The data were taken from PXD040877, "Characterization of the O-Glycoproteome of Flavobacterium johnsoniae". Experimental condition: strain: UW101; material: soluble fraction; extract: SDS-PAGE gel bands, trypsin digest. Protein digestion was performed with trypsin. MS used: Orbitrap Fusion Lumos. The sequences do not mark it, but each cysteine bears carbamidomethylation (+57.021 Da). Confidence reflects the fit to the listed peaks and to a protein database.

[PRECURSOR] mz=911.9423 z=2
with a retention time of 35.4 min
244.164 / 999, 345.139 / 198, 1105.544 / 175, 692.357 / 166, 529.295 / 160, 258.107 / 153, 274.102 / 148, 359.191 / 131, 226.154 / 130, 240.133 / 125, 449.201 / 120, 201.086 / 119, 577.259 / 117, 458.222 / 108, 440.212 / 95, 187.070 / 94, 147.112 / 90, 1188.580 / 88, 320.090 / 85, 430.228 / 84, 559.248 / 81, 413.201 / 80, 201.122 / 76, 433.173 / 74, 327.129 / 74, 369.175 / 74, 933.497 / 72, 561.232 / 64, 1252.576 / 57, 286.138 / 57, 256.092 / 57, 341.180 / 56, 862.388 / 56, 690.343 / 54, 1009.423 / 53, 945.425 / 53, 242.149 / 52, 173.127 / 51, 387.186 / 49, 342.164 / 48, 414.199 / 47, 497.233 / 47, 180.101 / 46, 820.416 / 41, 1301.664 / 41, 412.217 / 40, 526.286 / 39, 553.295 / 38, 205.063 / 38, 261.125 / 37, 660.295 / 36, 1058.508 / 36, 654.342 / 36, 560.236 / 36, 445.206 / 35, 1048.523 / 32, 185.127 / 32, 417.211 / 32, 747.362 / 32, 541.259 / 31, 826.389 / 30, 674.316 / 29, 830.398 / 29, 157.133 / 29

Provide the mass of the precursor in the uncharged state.
Mass (neutral) 1821.870 Da, computed as (m/z − 1.00728) × 2.

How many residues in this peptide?
The peptide has 17 residues.

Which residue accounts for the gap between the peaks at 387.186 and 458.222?
The difference is 71.036, which corresponds to alanine (A), residue mass 71.037.

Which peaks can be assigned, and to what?
y(1) +K = 147.112 | y(2) +P = 244.164 | y(3) +D = 359.191 | y(5) +GI = 529.295 | y(6) +Y = 692.357 | y(7) +Q = 820.416 | y(8) +L = 933.497 | y(9) +D = 1048.523 | y(10) +G = 1105.544 | y(11) +M[Oxidation] = 1252.576 | b(2) +LS = 201.122 | b(4) +GE = 387.186 | b(5) +A = 458.222 | y(2)-H2O = 226.154 | y(3)-H2O = 341.180 | y(3)-NH3 = 342.164 | y(11)-CH4SO = 1188.580 | y(12)-CH4SO = 1301.664 | b(3)-H2O = 240.133 | b(4)-H2O = 369.175 | b(5)-H2O = 440.212 | b(6)-H2O = 553.295 | b(7)-CH4SO = 654.342 | b(9)-CH4SO = 826.389 | a(2) = 173.127 | a(5) = 430.228 | int. AL-CO = 157.133 | int. AL = 185.127 | int. GE = 187.070 | int. EA = 201.086 | int. M[Oxidation]G = 205.063 | int. LQ = 242.149 | int. SGE-H2O = 256.092 | int. GEA = 258.107 | int. LM[Oxidation] = 261.125 | int. SGE = 274.102 | int. GDL = 286.138 | int. M[Oxidation]GD = 320.090 | int. SGEA = 345.139 | int. GDLQ = 414.199 | int. LM[Oxidation]GD = 433.173 | int. YGID = 449.201

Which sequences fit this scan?
LSGEALM[Oxidation]GDLQYGIDPK
Assignment confidence: firm, 99%